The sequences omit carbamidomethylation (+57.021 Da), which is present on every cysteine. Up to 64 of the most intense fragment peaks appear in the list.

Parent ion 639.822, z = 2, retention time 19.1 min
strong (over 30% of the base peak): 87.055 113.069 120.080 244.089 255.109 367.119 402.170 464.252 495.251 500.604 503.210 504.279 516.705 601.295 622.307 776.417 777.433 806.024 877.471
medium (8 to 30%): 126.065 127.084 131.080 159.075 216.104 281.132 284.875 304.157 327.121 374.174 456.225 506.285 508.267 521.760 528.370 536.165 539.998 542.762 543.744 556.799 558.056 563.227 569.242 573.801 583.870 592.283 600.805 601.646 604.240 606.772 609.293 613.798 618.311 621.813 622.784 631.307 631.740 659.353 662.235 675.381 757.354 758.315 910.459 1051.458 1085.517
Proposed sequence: GTNETTK[Carbamyl]SIER (probable, 90%)
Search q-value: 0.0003 | Precursor neutral mass: 1277.629 Da | Order not fixed by the main ion series: G1-T2, N3-E4, S8-I9, E10-R11
Fragment ions: 304.157: y2 | 504.279: y4 | 675.381: y5 | 776.417: y6 | 877.471: y7 | 159.075: b2 | 503.210: b5 | 495.251: y8-NH3 2+ | 255.109: b3-H2O | 757.354: b7-H2O | 131.080: a2 | 631.307: precursor-NH3 2+ | 87.055: N immonium

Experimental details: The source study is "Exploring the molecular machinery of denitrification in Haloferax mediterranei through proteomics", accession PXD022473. Source species: Haloferax mediterranei ATCC 33500. Protease: trypsin. Fragmentation was carried out by CID.